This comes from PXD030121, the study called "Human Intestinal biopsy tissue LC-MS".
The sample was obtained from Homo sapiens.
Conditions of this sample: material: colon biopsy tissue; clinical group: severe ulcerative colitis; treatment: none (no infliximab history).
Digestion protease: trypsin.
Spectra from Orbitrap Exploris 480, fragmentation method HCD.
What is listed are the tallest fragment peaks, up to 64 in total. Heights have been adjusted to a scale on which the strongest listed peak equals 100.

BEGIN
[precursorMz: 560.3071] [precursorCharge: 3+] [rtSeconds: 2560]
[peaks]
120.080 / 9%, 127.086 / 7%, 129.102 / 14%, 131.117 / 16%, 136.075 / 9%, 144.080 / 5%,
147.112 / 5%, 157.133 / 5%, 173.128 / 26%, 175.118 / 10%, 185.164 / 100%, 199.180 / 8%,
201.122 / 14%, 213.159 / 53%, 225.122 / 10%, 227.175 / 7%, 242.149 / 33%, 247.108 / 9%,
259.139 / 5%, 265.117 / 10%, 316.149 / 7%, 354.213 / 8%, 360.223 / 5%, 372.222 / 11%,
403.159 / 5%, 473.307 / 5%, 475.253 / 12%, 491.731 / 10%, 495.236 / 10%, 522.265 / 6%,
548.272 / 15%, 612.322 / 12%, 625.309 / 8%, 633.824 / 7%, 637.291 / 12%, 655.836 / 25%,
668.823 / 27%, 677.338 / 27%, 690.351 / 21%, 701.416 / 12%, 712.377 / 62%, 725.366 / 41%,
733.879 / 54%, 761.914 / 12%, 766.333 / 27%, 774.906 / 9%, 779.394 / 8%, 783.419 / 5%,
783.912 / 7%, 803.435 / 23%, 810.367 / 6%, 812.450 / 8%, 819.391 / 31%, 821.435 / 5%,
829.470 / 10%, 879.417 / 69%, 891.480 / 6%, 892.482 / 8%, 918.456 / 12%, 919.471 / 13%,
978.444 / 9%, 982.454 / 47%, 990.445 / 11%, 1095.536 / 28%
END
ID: LVLSK(+43.01)LYEEGSNKR, probability 0.85 / something unlisted, probability 0.15
Modified residues: carbamylation on K5; Calculated mass: 1677.9050 Da; Mass error: -3.3 ppm; Backbone bonds with an ion: 9 of 13; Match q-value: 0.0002; Source protein: Proteasome subunit alpha type-3 (PSMA3, P25788); Protein's organism: Homo sapiens; Order not fixed by the main ion series: E9-K13
Assignments:
imm Y	136.075
LS-CO internal	173.128
y1	175.118
a2	185.164
LS internal	201.122
b2	213.159
SK(+43.01) internal	259.139
LSK(+43.01)-H2O internal	354.213
LSK(+43.01) internal	372.222
y8²⁺	491.731
y9²⁺	548.272
y10-NH3²⁺	625.309
y10²⁺	633.824
y11-NH3²⁺	668.823
y11²⁺	677.338
y6	690.351
y12-NH3²⁺	725.366
y12²⁺	733.879
y13-NH3²⁺	774.906
y13²⁺	783.419
y7	819.391
y8	982.454
y9	1095.536